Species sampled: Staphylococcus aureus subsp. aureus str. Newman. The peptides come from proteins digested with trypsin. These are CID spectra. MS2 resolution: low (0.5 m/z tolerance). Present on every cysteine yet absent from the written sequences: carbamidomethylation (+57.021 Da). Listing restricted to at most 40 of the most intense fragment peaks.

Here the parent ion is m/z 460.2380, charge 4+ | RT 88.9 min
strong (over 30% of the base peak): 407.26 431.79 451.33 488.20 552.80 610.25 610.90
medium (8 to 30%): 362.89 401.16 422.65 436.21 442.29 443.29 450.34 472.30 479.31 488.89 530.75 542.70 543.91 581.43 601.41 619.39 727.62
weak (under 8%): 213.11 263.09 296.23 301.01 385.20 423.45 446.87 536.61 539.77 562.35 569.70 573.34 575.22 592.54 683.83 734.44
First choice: IVATSFDEIFDGK[+8.0142]DHK[+8.0142] [99%]
PTMs: a heavy SILAC label on K13 and a heavy SILAC label on K16
Mass error: +0.0 ppm
Taxon: Staphylococcus aureus
Order not shown by the fragments: I1-V2, A3-T4, I9-K13, D14-K16
Assignments: 213.11 (b2), 385.20 (b4), 407.26 (y3), 472.30 (b5), 488.20 (y8^2+), 542.70 (y14^3+), 552.80 (y9^2+), 601.41 (b6-H2O or y10-H2O^2+), 610.25 (y10^2+), 619.39 (b6), 683.83 (y11^2+), 727.62 (y12^2+), 734.44 (b7)